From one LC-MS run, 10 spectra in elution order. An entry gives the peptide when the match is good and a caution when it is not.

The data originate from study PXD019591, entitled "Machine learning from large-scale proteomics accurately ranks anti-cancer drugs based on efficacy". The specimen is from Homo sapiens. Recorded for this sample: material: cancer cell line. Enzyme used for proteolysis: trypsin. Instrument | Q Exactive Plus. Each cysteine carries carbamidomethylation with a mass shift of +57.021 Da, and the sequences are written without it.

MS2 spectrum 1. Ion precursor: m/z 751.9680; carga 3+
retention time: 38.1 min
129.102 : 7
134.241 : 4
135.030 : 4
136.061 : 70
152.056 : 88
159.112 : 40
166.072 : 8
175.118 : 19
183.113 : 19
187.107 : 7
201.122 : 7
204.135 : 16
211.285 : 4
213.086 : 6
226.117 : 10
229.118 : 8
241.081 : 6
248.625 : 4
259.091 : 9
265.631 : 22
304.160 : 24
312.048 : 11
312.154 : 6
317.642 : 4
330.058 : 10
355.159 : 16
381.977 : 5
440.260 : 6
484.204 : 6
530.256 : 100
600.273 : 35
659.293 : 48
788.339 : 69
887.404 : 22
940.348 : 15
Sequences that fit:
1. VTEPQEES(+79.97)EEEVEEPEER	moderate, 80%
2. VT(+79.97)EPQEESEEEVEEPEER	very weak, 10%
Localization is not certain.
Explained peaks (best match): 175.118: y1; 183.113: b2-18; 201.122: b2; 226.117: internal PQ; 229.118: internal EV; 241.081: internal EE-18; 259.091: internal EE; 265.631: y4(2+); 304.160: y2; 312.154: b3-18; 355.159: internal EPQ; 484.204: internal EPQE; 530.256: y4; 659.293: y5; 788.339: y6; 887.404: y7

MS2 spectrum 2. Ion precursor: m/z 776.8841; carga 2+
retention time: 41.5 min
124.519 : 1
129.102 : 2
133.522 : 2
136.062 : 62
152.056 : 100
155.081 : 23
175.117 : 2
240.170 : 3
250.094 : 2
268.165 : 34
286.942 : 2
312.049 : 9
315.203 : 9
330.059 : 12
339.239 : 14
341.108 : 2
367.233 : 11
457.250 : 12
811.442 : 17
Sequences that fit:
1. PGLVTVTSSQST(+79.97)PAK	very weak, 30%
2. PGLVTVTSSQS(+79.97)TPAK	very weak, 15%
3. PGLVTVTSS(+79.97)QSTPAK	very weak, 10%
4. PGLVTVTS(+79.97)SQSTPAK	very weak, 10%
5. other	very weak, 35%
Localization is not certain.
Explained peaks (best match): 129.102: y1-18; 155.081: b2; 240.170: a3; 268.165: b3; 315.203: y3; 339.239: a4; 367.233: b4

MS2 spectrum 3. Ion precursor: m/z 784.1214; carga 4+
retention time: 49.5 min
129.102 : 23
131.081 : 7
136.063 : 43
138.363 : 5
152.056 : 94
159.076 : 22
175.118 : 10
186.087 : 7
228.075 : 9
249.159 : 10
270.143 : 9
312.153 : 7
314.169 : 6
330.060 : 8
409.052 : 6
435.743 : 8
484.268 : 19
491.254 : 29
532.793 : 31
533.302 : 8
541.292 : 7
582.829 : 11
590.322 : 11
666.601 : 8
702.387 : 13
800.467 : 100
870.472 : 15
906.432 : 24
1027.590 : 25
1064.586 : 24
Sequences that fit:
1. TGSSLLKEEEEDGQEGS(+79.97)IHNLPLVTSQR	weak, 60%
2. TGSS(+79.97)LLKEEEEDGQEGSIHNLPLVTSQR	very weak, 15%
3. TGS(+79.97)SLLKEEEEDGQEGSIHNLPLVTSQR	very weak, 15%
Localization is not certain.
Explained peaks (best match): 131.081: a2; 159.076: b2; 175.118: y1; 491.254: y4; 541.292: b6-18; 582.829: y10(2+); 590.322: y5; 702.387: y13-98(2+); 800.467: y7; 1027.590: y9

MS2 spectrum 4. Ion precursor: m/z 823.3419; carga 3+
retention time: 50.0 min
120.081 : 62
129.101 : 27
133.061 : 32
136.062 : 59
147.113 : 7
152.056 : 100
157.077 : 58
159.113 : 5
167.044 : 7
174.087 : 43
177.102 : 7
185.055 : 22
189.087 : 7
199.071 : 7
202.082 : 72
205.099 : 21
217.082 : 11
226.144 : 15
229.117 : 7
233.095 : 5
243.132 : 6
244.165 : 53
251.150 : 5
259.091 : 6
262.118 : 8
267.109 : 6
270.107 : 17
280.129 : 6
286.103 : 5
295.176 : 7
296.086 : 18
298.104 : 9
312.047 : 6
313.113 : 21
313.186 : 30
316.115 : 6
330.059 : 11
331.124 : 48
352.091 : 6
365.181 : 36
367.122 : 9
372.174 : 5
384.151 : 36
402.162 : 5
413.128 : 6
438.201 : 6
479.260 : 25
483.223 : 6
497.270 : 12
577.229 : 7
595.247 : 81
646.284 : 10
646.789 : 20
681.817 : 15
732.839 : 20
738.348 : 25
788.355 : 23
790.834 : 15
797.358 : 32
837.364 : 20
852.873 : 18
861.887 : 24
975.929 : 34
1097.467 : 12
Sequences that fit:
1. NSEADLEESFNEHELEPSS(+79.97)PK	strong, 85%
2. other	very weak, 15%
Explained peaks: 120.081: F immonium; 129.101: y1-18; 147.113: y1; 174.087: a2; 185.055: b2-17; 202.082: b2; 244.165: y2; 298.104: internal EAD-18; 313.113: b3-18; 313.186: y3-98; 316.115: internal EAD; 331.124: b3; 352.091: internal PSS(+79.97); 372.174: internal LEE; 384.151: b4-18; 402.162: b4; 497.270: y5-98; 595.247: y5; 790.834: y13(2+)

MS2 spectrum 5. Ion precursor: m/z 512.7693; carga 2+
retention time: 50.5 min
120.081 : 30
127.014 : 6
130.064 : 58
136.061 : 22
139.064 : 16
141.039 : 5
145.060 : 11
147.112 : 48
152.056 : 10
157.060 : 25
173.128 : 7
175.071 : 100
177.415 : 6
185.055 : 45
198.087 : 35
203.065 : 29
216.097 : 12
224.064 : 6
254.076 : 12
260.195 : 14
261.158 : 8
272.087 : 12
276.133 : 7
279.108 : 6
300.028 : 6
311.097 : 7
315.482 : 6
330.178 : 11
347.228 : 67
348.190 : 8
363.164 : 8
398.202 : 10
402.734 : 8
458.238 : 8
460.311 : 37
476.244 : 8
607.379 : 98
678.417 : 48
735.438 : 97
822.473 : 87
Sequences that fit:
1. DSSGAFLSLK	very strong, 99%
Explained peaks: 120.081: F immonium; 145.060: internal SG; 147.112: y1; 175.071: a2; 185.055: b2-18; 198.087: internal SGA-18; 203.065: b2; 216.097: internal SGA; 260.195: y2; 261.158: internal FL; 272.087: b3-18; 276.133: internal GAF; 330.178: internal FLS-18; 347.228: y3; 348.190: internal FLS; 363.164: internal SGAF; 402.734: y8-18(2+); 460.311: y4; 607.379: y5; 678.417: y6; 735.438: y7; 822.473: y8

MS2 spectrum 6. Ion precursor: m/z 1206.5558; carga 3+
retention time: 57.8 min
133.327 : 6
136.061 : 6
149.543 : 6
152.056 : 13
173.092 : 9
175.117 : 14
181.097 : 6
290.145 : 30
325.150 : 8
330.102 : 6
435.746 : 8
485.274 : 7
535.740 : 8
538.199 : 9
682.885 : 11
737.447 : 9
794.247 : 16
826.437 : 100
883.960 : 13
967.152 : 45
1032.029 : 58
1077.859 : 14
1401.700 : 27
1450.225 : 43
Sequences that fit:
1. TAS(+79.97)TPT(+79.97)PPQTGGGLEPQAN(+0.98)GETPQVAVIVRPDDR	strong, 90%
Explained peaks: 173.092: b2; 175.117: y1; 290.145: y2; 435.746: y7(2+); 485.274: y8(2+); 682.885: y12(2+); 826.437: y15(2+); 883.960: y16(2+); 1032.029: y19(2+); 1401.700: y27(2+); 1450.225: y28(2+)

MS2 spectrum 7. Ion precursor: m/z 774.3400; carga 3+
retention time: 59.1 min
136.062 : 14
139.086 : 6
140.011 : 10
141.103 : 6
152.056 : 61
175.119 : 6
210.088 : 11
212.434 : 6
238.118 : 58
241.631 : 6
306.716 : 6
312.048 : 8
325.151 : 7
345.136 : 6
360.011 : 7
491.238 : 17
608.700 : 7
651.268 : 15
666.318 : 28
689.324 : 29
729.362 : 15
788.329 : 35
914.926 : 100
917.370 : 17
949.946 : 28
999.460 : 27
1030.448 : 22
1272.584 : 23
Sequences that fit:
1. ASS(+79.97)PAGGGAEALELLEHCGVCR	moderate, 65%
2. AS(+79.97)SPAGGGAEALELLEHCGVCR	very weak, 25%
Localization is not certain.
Explained peaks (best match): 175.119: y1; 325.151: b4-98; 491.238: y4; 651.268: y5; 788.329: y6; 917.370: y7; 949.946: y18(2+); 1030.448: y8; 1272.584: y10

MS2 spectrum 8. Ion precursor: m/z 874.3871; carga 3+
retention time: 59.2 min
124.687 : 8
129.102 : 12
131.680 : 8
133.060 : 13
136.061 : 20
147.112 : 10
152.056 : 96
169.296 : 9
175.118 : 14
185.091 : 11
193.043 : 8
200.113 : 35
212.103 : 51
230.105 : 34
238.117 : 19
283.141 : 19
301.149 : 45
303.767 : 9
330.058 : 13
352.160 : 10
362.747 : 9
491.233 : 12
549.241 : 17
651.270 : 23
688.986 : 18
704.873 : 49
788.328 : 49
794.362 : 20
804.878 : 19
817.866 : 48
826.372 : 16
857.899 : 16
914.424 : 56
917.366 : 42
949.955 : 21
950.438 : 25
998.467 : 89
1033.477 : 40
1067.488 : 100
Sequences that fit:
1. ASAAASS(+79.97)PAGGGAEALELLEHCGVCR	moderate, 75%
2. ASAAAS(+79.97)SPAGGGAEALELLEHCGVCR	very weak, 10%
3. AS(+79.97)AAASSPAGGGAEALELLEHCGVCR	very weak, 5%
Localization is not certain.
Explained peaks (best match): 175.118: y1; 212.103: b3-18; 283.141: b4-18; 301.149: b4; 491.233: y4; 651.270: y5; 788.328: y6; 914.424: y17(2+); 917.366: y7; 998.467: y19(2+)

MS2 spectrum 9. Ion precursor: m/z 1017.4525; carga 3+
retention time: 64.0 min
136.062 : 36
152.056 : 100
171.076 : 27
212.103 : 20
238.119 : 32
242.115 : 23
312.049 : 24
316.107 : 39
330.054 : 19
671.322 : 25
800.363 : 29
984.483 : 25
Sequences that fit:
1. STAPSAAASASASAAASS(+79.97)PAGGGAEALELLEHC	very weak, 20%
2. S(+79.97)TAPSAAASASASAAASSPAGGGAEALELLEHC	very weak, 15%
3. ST(+79.97)APSAAASASASAAASSPAGGGAEALELLEHC	very weak, 5%
4. other	weak, 60%
Localization is not certain.
Explained peaks (best match): 171.076: b2-18; 242.115: b3-18; 316.107: y2; 671.322: y5; 800.363: y6; 984.483: y8

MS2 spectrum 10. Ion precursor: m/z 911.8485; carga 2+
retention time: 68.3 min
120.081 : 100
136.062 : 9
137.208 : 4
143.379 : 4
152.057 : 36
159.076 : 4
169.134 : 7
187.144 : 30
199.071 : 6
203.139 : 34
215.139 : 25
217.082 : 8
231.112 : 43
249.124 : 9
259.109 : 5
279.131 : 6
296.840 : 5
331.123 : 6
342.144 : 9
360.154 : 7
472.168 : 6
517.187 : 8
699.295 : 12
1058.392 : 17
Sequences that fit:
1. ASGDGES(+79.97)LDEDSEFTLA	moderate, 75%
2. ASGDGESLDEDS(+79.97)EFTLA	very weak, 10%
3. other	very weak, 15%
Localization is not certain.
Explained peaks (best match): 120.081: F immonium; 159.076: b2; 187.144: internal TL-28; 199.071: internal SE-18; 203.139: y2; 215.139: internal TL; 217.082: internal SE; 231.112: internal FT-18; 249.124: internal FT; 331.123: b4; 517.187: b6; 699.295: b8-98; 1058.392: b11-98